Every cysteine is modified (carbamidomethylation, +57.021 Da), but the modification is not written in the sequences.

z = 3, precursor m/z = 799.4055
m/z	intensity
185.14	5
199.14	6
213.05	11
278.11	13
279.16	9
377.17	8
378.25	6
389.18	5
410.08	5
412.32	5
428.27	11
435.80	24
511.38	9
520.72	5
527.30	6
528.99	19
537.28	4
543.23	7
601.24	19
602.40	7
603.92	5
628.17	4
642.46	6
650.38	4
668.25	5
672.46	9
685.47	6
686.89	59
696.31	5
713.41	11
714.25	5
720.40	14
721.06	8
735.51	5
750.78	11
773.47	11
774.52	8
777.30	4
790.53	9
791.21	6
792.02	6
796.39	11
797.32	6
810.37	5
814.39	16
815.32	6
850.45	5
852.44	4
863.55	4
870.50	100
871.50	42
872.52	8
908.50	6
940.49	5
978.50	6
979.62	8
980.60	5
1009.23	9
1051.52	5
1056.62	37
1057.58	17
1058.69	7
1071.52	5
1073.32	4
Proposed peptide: ALTQEVATPDSQVWPTAPDITR 0.99
Mods: none
Elemental formula: C105H166N28O36
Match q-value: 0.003
From protein: Enhancer of mRNA-decapping protein 4 (Edc4, Q3UJB9)
Stretches of unproven order: A1-L2, T3-E5, V6-A7, P9-V13, P18-D19, I20-R22
Matched peaks: 389.18 is y3; 601.24 is y5; 672.46 is y6; 773.47 is y7; 870.50 is y8; 435.80 is y8^2; 1056.62 is y9; 528.99 is y9^2; 792.02 is y14^2; 185.14 is b2; 543.23 is b5; 713.41 is b7; 814.39 is b8; 852.44 is y8-18; 796.39 is b8-18; 602.40 is y5 isotope; 714.25 is b7 isotope; 797.32 is b8-18 isotope; 815.32 is b8 isotope; 871.50 is y8 isotope; 1057.58 is y9 isotope

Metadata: The sample under study is from Mus musculus. Sample conditions: material: oncogene-expressing (E1A, HRas G12V) mouse embryonic fibroblasts; genotype: control shRNA (Renilla); medium: DMEM with 10% FBS. Protein cleavage by trypsin. The instrument was Orbitrap Eclipse, and the fragmentation method was HCD. Fragment masses are of low resolution, good to about 0.5 m/z.